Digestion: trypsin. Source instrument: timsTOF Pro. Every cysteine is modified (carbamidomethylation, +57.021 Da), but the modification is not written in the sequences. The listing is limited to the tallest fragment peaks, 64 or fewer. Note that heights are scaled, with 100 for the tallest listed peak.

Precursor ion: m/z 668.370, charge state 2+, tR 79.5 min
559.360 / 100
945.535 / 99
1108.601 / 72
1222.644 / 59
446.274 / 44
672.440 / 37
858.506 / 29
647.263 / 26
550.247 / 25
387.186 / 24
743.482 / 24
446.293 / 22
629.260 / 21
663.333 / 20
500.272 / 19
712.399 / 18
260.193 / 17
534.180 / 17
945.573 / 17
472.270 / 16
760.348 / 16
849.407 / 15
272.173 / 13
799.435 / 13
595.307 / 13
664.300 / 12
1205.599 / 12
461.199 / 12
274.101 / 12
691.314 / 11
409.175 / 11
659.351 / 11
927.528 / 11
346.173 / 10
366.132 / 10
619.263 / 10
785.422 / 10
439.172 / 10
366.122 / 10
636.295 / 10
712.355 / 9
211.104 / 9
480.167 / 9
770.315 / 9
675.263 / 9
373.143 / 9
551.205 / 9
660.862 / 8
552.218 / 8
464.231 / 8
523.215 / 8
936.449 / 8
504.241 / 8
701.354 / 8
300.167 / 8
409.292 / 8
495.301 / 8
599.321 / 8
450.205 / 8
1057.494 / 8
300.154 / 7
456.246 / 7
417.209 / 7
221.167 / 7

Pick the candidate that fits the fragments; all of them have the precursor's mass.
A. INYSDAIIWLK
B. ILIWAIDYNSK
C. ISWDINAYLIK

Result: A, INYSDAIIWLK. Matched b and y ions stand at 10 for A, 1 for B and 2 for C.

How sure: confident, 99%
Ions assigned: 211.104 [b2-NH3], 260.193 [y2], 274.101 [int(SDA)], 300.154 [int(DAI)], 387.186 [int(SDAI)], 446.274 [y3], 461.199 [b4-NH3], 559.360 [y4], 636.295 [a6], 647.263 [b6-NH3], 659.351 [parent-H2O++], 664.300 [b6], 672.440 [y5], 743.482 [y6], 760.348 [b7-NH3], 858.506 [y7], 927.528 [y8-H2O], 945.535 [y8], 1108.601 [y9], 1205.599 [y10-NH3], 1222.644 [y10]